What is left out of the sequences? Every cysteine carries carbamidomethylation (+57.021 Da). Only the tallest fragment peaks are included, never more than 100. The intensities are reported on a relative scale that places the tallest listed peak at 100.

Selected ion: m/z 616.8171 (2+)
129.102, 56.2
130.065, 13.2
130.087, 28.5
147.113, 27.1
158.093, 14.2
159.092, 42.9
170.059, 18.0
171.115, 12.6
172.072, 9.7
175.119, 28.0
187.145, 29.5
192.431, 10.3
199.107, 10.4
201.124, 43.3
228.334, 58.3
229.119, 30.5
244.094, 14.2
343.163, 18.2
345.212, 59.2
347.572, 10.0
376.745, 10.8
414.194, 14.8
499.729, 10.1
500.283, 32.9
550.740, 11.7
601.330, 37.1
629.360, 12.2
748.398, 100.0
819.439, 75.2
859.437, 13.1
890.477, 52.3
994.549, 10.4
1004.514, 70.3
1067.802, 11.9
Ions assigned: 175.12 y1, 500.28 y4, 601.33 y5, 748.40 y6, 819.44 y7, 890.48 y8, 1004.51 y9, 229.12 b2, 343.16 b3, 414.19 b4, 158.09 y1-NH3, 201.12 a2, 199.11 internal-TP, 244.09 internal-EN
Candidate peptides:
#1 VENAAFTPLDR: 99%
PTMs: none
Elemental formula: C54H85N15O18
Calculated mass: 1231.6197 Da
Precursor mass error: -0.0 ppm
Protein: Argininosuccinate synthase (argG, A0AAX2J218)
Taxon: Kingella kingae
Measured neutral mass: 1231.620 Da
Residues the ladder does not order: V1-E2, P8-D10

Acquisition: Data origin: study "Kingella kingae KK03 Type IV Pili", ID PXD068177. The sample under study is from Kingella kingae PYKK081. Proteomic identification of proteins in purified type IV pili from wild-type Kingella kingae strain KK03, used to find the minor pilins that make up the pilus. A single pilus preparation was analysed; the rest of the study used genetics, adherence, motility and transformation assays. Conditions of this sample: strain: KK03; genotype: wild type; material: purified type IV pili; medium: chocolate agar. Proteins were proteolysed with trypsin. Analysis was carried out on Orbitrap Exploris 480.